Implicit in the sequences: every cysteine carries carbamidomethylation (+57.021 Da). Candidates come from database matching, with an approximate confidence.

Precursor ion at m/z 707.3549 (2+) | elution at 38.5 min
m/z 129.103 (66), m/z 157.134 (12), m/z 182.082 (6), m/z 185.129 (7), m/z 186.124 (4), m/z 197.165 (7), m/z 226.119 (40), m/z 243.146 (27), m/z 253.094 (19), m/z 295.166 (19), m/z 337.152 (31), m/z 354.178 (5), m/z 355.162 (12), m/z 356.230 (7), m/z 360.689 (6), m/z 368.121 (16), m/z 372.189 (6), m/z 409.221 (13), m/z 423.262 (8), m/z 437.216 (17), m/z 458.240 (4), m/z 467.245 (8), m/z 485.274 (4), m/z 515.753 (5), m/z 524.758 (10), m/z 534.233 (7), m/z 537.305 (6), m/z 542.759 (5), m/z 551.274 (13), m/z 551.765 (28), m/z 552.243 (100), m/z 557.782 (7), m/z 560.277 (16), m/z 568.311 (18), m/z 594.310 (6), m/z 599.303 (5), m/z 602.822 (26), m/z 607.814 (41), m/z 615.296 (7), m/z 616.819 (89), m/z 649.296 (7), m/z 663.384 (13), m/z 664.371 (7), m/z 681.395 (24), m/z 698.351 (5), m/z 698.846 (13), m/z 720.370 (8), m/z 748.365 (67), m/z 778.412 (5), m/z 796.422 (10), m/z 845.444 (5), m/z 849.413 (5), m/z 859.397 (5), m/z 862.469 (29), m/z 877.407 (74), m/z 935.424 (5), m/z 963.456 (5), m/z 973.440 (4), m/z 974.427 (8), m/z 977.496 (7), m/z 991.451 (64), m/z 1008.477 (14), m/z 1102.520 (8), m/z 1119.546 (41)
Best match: ALDHDPVENKIY
Confidence in the match: 0.99
Mods: none
Calculated monoisotopic mass: 1412.6936 Da
Precursor error: +1.2 ppm
Bonds covered: 10 of 11
Source protein: Pro-epidermal growth factor (EGF, P01133)
Organism: Homo sapiens
Precursor neutral mass: 1412.695 Da
Residues the ladder does not order: A1-L2
Identified fragments: {"a2": 157.13, "y1": 182.08, "b2": 185.13, "int. NK": 243.15, "int. DH": 253.09, "y2": 295.17, "int. ENK-H2O": 354.18, "int. NKI": 356.23, "int. DHD": 368.12, "int. ENK": 372.19, "a4": 409.22, "y3": 423.26, "b4": 437.22, "int. ENKI": 485.27, "b5-H2O": 534.23, "y4": 537.31, "b10-H2O^2+": 551.27, "b10-NH3^2+": 551.77, "b5": 552.24, "y9^2+": 557.78, "b10^2+": 560.28, "int. PVENK": 568.31, "b11-H2O^2+": 607.81, "y10^2+": 615.30, "b11^2+": 616.82, "b6": 649.30, "int. PVENKI": 681.40, "prec-H2O^2+": 698.35, "prec-NH3^2+": 698.85, "a7": 720.37, "b7": 748.37, "y7-NH3": 845.44, "a8": 849.41, "b8-H2O": 859.40, "y7": 862.47, "b8": 877.41, "a9": 963.46, "b9-H2O": 973.44, "b9-NH3": 974.43, "y8": 977.50, "b9": 991.45, "b10-NH3": 1102.52, "b10": 1119.55}

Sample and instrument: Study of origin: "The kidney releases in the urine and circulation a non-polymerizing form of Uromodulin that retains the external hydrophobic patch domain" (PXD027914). The biological material was derived from Homo sapiens. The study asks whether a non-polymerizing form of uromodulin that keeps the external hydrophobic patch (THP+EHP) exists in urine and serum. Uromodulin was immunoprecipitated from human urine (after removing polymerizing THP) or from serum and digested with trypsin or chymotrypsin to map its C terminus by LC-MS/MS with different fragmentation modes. The sample: method: Orbitrap Fusion Lumos, chymotrypsin digest, EThcD. The enzyme used for digestion was chymotrypsin. Fragmentation was done with HCD.